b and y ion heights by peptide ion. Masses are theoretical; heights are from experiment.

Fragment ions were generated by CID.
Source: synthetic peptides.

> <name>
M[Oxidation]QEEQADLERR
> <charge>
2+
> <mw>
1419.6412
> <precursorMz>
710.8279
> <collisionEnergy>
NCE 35
m/e;height;label
276.101;40;b2
331.220;320;y2
405.144;70;b3
444.238;130;y7++
460.263;10;y3
508.760;260;y8++
534.186;80;b4
573.347;999;y4
623.772;10;b10++
637.310;30;y10++
662.245;80;b5
688.374;110;y5
733.282;40;b6
759.411;20;y6
848.309;310;b7
887.469;70;y7
961.393;20;b8
1016.512;30;y8
1090.436;110;b9
1145.555;10;y9
1246.537;80;b10
END

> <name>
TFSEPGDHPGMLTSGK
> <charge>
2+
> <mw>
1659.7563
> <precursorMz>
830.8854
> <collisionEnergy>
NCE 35
m/e;height;label
249.123;50;b2
291.166;30;y3
336.155;30;b3
392.214;60;y4
464.239;10;y9++
465.198;60;b4
505.298;50;y5
521.753;10;y10++
550.264;20;y11++
598.790;999;y12++
619.272;10;b6
636.339;40;y6
663.311;60;y13++
685.806;20;b13++
693.360;60;y7
706.827;420;y14++
729.322;10;b14++
734.299;70;b7
757.833;90;b15++
780.362;60;y15++
790.413;609;y8
871.358;250;b8
927.472;260;y9
1025.432;20;b10
1042.499;40;y10
1099.520;60;y11
1156.473;50;b11
1196.573;869;y12
1269.557;70;b12
1325.615;20;y13
1370.604;30;b13
1412.647;70;y14
1457.637;20;b14
1514.658;20;b15
END

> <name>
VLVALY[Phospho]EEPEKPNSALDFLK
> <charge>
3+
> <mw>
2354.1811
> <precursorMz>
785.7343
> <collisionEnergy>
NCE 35
m/e;height;label
312.228;50;b3
383.265;40;b4
397.226;20;y7++
407.265;20;y3
496.349;30;b5
502.774;30;y9++
522.292;10;y4
566.822;30;y10++
631.343;10;y11++
635.376;10;y5
676.331;20;b11++
679.869;470;y12++
706.413;30;y6
724.857;30;b12++
739.379;60;b6
744.391;140;y13++
808.912;70;y14++
860.913;10;b15++
868.422;40;b7
907.488;10;y8
930.427;310;y15++
974.969;10;b17++
986.969;390;y16++
997.464;180;b8
1004.541;40;y9
1022.487;999;y17++
1048.503;20;b18++
1072.022;450;y18++
1105.045;20;b19++
1128.564;30;y19++
1132.636;10;y10
1223.560;30;b10
END

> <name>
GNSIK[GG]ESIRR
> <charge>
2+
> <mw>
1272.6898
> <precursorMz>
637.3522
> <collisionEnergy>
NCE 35
m/e;height;label
259.104;250;b3
307.666;80;b5++
331.220;50;y2
372.188;400;b4
415.704;20;b7++
444.304;100;y3
451.762;290;y6++
472.246;60;b8++
508.304;230;y7++
531.336;709;y4
550.296;230;b9++
551.820;589;y8++
608.841;380;y9++
614.326;579;b5
660.379;170;y5
743.368;310;b6
830.400;40;b7
902.517;180;y6
943.484;70;b8
1015.601;20;y7
1099.585;999;b9
1102.633;20;y8
END

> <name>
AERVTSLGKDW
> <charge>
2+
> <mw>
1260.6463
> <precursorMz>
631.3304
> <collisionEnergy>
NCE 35
m/e;height;label
205.097;20;y1
320.124;70;y2
357.188;40;b3
448.219;30;y3
456.257;30;b4
471.772;30;b9++
505.241;70;y4
529.285;999;b10++
531.291;60;y9++
557.304;80;b5
595.812;10;y10++
618.325;20;y5
644.336;40;b6
705.357;30;y6
757.420;260;b7
806.404;20;y7
814.442;230;b8
905.473;10;y8
942.537;170;b9
1057.564;30;b10
END

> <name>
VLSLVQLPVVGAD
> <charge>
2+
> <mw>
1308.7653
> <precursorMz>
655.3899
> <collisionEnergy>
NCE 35
m/e;height;label
262.103;151;y3
300.192;75;b3
361.172;245;y4
413.276;75;b4
460.240;38;y5
512.344;226;b5
557.293;905;y6
640.403;999;b6
670.377;566;y7
753.487;830;b7
798.436;396;y8
850.540;19;b8
897.504;132;y9
949.608;453;b9
1010.588;57;y10
1048.677;886;b10
1105.698;226;b11
1176.735;38;b12
1210.704;38;y12
END

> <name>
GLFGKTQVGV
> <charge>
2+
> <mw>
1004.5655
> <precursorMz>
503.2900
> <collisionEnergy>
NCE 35
m/e;height;label
171.113;50;b2
175.108;90;y2
274.176;70;y3
318.181;100;b3
375.203;40;b4
402.235;30;y4
416.240;40;b8++
418.237;999;y8++
444.751;230;b9++
474.779;20;y9++
604.345;10;b6
631.377;50;y6
688.399;320;y7
732.404;120;b7
831.472;290;b8
835.467;290;y8
888.494;70;b9
END

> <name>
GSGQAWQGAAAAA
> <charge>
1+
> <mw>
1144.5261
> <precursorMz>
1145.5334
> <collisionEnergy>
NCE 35
m/e;height;label
559.283;50;y7
587.257;40;b6
715.316;100;b7
745.363;60;y8
772.337;40;b8
843.374;150;b9
914.411;280;b10
985.449;699;b11
1056.486;999;b12
END

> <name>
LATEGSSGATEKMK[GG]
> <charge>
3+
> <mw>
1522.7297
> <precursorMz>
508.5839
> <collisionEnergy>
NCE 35
m/e;height;label
185.128;90;b2
261.156;70;y1
286.176;20;b3
325.171;10;y4++
375.694;150;y5++
392.196;40;y2
411.213;30;y6++
415.219;40;b4
439.724;30;y7++
472.240;20;b5
483.240;180;y8++
520.291;80;y3
555.266;120;y10++
559.272;20;b6
566.778;20;b12++
619.788;90;y11++
632.298;30;b13++
646.304;10;b7
649.334;130;y4
670.312;999;y12++
703.326;30;b8
705.830;80;y13++
750.381;80;y5
774.363;30;b9
END

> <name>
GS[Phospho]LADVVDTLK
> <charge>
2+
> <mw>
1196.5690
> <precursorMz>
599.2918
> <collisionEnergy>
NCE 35
m/e;height;label
225.027;50;b2
260.197;30;y2
288.174;30;y5++
337.708;10;y6++
338.111;40;b3
361.245;30;y3
409.148;70;b4
430.740;10;y8++
476.271;360;y4
487.282;40;y9++
524.175;50;b5
570.781;999;y10++
575.340;270;y5
623.244;20;b6
674.408;110;y6
722.312;30;b7
789.435;270;y7
837.339;10;b8
860.472;120;y8
938.387;10;b9
973.556;40;y9
1051.471;20;b10
END

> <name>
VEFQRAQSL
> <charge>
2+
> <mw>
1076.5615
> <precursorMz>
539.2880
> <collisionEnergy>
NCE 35
m/e;height;label
219.134;410;y2
229.118;430;b2
287.669;10;y5++
330.677;30;b5++
347.193;80;y3
351.698;10;y6++
366.195;20;b6++
376.187;100;b3
418.230;90;y4
425.233;609;y7++
430.225;270;b7++
473.741;639;b8++
489.754;70;y8++
504.245;80;b4
574.331;230;y5
660.346;210;b5
702.389;210;y6
731.383;270;b6
849.458;929;y7
859.442;999;b7
946.474;30;b8
978.500;30;y8
END

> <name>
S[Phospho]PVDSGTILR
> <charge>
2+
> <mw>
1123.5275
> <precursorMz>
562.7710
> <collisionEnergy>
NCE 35
m/e;height;label
175.119;190;y1
265.058;130;b2
288.203;250;y2
364.127;589;b3
381.211;250;y7++
401.287;260;y3
430.745;110;y8++
479.154;380;b4
502.335;170;y4
559.356;20;y5
623.207;10;b6
646.388;490;y6
724.255;60;b7
761.415;999;y7
837.339;40;b8
860.484;350;y8
950.423;80;b9
957.536;10;y9
END

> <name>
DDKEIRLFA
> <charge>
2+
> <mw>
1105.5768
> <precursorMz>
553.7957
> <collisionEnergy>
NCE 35
m/e;height;label
231.061;20;b2
237.123;50;y2
244.603;20;b4++
350.207;20;y3
359.156;50;b3
374.721;10;y6++
379.196;40;b6++
435.738;40;b7++
438.769;799;y7++
488.199;200;b4
496.282;999;y8++
506.309;280;y4
509.272;380;b8++
601.283;50;b5
619.393;629;y5
748.435;779;y6
757.384;100;b6
870.468;80;b7
876.530;40;y7
END

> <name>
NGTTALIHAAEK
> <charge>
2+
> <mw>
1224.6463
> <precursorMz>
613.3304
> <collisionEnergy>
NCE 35
m/e;height;label
273.119;100;b3
276.155;55;y2
347.193;122;y3
374.167;33;b4
391.232;22;y7++
418.230;311;y4
426.751;144;y8++
445.204;55;b5
477.274;155;y9++
527.798;355;y10++
540.278;144;b11++
555.289;810;y5
556.309;455;y11++
558.288;122;b6
668.373;833;y6
671.372;111;b7
781.457;821;y7
808.431;266;b8
852.494;599;y8
879.468;178;b9
950.505;166;b10
953.541;999;y9
1054.589;100;y10
1079.548;211;b11
END